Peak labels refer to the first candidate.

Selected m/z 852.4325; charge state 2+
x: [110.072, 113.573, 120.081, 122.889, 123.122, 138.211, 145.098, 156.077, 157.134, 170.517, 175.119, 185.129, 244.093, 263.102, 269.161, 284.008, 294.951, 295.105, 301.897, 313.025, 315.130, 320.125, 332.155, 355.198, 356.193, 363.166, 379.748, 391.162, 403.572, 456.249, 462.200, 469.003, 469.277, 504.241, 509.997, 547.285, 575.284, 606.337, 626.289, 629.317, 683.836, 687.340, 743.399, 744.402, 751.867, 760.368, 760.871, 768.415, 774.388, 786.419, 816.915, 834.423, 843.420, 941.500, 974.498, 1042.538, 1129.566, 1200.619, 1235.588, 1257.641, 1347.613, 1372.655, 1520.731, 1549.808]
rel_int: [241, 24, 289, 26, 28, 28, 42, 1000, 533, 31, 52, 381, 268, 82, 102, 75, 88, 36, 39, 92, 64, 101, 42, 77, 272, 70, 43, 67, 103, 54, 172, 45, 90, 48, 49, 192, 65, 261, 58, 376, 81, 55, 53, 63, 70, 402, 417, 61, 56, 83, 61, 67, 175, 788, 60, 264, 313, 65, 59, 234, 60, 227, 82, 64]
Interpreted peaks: Imm-H (110.072); Imm-F (120.081); y1 (156.077); a2 (157.134); b2 (185.129); internal DGA (244.093); internal FD (263.102); y2 (269.161); internal FDG (320.125); y3 (356.193); internal FDGA (391.162); y4 (469.277); b5 (504.241); a6 (547.285); b6 (575.284); y5 (606.337); y12^2+ (629.317); y6 (743.399); y14^2+ (760.368); y14^2+ M+1 (760.871); y15^2+ (816.915); prec-18^2+ (843.420); y8 (941.500); y9 (1042.538); y10 (1129.566); y11 (1200.619); b12 (1235.588); y12 (1257.641); y13 (1372.655)
Peptide candidates:
- AIFDGASTPTHHLSLH - 0.99
PTMs: none | Chemical formula: C76H114N22O23 | Calculated mass: 1702.8427 Da | Intensity explained: 78% | Cleavages seen: 14 of 15 | Source protein: Cerebral cavernous malformations 2 protein (CCM2, Q9BSQ5) | Protein positions: 232-247 | Organism: Homo sapiens | Observed mass: 1702.850 Da | Stretches of unproven order: P9-T10

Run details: Source organism: Homo sapiens. Which fragmentation method? HCD.